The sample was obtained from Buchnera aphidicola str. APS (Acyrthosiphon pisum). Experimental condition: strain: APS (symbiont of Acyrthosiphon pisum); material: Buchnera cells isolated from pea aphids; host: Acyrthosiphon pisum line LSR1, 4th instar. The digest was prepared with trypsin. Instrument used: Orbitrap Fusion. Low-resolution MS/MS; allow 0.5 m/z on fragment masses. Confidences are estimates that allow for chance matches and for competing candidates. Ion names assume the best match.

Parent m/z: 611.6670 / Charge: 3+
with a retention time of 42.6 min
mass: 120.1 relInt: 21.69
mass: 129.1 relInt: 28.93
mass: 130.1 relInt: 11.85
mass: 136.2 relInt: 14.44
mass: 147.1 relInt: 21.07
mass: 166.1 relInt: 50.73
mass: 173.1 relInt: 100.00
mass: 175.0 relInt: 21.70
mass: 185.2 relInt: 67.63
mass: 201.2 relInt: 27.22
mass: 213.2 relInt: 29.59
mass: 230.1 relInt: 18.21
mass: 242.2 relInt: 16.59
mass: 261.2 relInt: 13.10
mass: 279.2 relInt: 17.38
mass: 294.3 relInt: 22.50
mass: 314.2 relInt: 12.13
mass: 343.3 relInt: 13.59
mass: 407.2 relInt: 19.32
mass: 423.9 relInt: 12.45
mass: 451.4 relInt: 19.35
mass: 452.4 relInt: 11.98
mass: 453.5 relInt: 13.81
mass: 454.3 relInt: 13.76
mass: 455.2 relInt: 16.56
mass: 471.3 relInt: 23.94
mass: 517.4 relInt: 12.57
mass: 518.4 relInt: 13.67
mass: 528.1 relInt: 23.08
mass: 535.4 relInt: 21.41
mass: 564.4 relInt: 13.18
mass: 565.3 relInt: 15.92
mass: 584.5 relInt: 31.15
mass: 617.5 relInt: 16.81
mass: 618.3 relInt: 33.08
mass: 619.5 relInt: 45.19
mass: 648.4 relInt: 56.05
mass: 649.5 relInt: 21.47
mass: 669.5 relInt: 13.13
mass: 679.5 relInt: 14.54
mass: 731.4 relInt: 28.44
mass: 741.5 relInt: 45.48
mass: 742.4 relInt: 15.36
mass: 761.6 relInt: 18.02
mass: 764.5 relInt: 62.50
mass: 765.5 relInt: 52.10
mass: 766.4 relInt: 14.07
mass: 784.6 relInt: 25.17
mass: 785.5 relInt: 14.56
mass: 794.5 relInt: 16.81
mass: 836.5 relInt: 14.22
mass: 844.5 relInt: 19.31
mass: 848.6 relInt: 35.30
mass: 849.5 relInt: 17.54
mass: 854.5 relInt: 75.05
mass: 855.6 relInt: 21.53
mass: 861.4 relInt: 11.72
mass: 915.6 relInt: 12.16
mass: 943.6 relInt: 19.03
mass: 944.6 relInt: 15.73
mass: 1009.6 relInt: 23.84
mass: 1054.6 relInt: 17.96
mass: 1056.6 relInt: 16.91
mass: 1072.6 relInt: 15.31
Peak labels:
147.1  y1
294.3  y2
407.2  y3
518.4  y4-NH3
535.4  y4
584.5  b11-H2O++ or a6
648.4  y5
649.5  y5 iso1
741.5  b7
742.4  b7 iso1
761.6  y6
836.5  b8-H2O
848.6  y7
849.5  y7 iso1
854.5  b8
855.6  b8 iso1
1072.6  b10
Possible identities:
  LGTKPDELMSILQLM(+15.99)K (prob. 99%)
PTMs: oxidation on M15; Theoretical neutral mass: 1831.9787 Da; Mass error: +0.2 ppm; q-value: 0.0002; Precursor neutral mass: 1831.979 Da; Order not fixed by the main ion series: L1-E7